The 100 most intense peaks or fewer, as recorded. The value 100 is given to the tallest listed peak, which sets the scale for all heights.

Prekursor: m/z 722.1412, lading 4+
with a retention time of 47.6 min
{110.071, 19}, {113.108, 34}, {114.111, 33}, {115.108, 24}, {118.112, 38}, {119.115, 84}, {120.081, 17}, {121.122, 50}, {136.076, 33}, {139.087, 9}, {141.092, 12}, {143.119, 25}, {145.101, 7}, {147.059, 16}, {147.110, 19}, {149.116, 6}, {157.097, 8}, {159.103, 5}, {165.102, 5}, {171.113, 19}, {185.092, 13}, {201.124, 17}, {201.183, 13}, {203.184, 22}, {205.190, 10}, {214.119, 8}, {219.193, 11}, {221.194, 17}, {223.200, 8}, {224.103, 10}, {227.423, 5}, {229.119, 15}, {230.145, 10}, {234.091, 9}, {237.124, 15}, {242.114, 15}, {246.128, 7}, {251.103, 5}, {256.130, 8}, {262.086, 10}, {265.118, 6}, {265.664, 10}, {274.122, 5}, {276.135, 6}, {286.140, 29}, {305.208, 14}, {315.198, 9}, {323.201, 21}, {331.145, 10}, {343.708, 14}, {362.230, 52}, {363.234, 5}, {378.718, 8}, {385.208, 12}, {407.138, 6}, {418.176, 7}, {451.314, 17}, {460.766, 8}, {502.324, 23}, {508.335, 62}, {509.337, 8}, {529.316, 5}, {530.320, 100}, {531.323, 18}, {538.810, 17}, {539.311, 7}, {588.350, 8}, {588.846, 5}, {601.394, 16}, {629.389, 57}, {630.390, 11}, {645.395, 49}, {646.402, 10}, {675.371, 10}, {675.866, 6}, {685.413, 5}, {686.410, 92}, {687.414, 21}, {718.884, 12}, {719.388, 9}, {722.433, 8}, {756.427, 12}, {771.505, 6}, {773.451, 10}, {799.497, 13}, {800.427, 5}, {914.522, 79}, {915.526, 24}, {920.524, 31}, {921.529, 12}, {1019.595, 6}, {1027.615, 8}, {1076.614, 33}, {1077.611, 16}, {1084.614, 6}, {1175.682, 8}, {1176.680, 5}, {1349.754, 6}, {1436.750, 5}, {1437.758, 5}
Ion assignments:
mz,ion
451.314,y1
508.335,y2
645.395,y3
323.201,y3^2
773.451,y4
920.524,y5
460.766,y5^2
1019.595,y6
1076.614,y7
538.810,y7^2
1175.682,y8
588.350,y8^2
362.230,b1
530.320,b3
756.427,y4-17
378.718,y4-17^2
502.324,a3
286.140,internal-GID
110.071,imm H
136.076,imm Y
113.108,reporter ion
114.111,reporter ion
115.108,reporter ion
118.112,reporter ion
119.115,reporter ion
121.122,reporter ion
363.234,b1+i
509.337,y2+i
531.323,b3+i
539.311,y7^2+i
588.846,y8^2+i
646.402,y3+i
921.529,y5+i
1077.611,y7+i
1176.680,y8+i
Peptide matches:
1. (itraq8)-GPAIGIDLGTTYSC(cam)VGVFQHGK(itraq8): 90%
Molecular formula: C115[13C]14H205N33[15N]2O37S; Calculated monoisotopic mass: 2884.5367 Da; Intensity explained: 50%; Bonds covered: 10 of 21; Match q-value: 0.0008; Measured neutral mass: 2884.536 Da

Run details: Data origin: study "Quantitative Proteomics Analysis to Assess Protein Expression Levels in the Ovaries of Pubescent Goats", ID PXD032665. Sample source (organism): Capra hircus. Sample conditions: strain: Anhui white goat; material: ovary; itraq mix: prepubertal and pubertal ovaries. Enzyme used for proteolysis: trypsin. The instrument in this experiment was Q Exactive HF.